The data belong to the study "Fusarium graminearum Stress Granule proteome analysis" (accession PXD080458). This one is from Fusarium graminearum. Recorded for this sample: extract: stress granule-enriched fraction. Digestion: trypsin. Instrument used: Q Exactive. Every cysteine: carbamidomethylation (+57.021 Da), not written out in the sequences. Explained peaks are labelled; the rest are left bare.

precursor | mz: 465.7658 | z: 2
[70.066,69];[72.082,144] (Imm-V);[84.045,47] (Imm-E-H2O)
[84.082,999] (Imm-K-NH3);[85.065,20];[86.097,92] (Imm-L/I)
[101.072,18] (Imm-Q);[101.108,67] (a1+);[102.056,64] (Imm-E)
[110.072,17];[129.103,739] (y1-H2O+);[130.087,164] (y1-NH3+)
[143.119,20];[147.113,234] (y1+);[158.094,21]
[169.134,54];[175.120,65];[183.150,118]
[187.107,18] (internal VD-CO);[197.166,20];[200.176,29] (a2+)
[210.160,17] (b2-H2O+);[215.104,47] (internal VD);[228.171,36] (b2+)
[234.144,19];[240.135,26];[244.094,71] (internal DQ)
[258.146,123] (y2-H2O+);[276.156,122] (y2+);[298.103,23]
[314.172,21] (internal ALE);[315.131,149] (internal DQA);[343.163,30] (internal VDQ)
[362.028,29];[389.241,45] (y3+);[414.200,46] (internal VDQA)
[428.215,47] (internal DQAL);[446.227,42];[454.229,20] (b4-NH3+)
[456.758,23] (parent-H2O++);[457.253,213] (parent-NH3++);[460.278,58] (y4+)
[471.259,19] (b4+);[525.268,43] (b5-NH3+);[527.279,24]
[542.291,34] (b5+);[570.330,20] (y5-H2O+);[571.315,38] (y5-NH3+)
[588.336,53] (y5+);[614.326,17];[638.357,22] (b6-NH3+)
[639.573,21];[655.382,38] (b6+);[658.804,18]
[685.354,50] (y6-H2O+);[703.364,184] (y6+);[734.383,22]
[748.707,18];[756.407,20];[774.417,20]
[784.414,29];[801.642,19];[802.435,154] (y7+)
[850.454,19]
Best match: KVDQALEK (0.99)
Chemical formula: C40H71N11O14
Error: -1.2 ppm
Intensity explained: 85%
Cleavages seen: 7 of 7
Protein match: NADPH--cytochrome P450 reductase (cprA, A0A4U9EIA7)
Neutral mass: 929.517 Da
Order taken from the database: none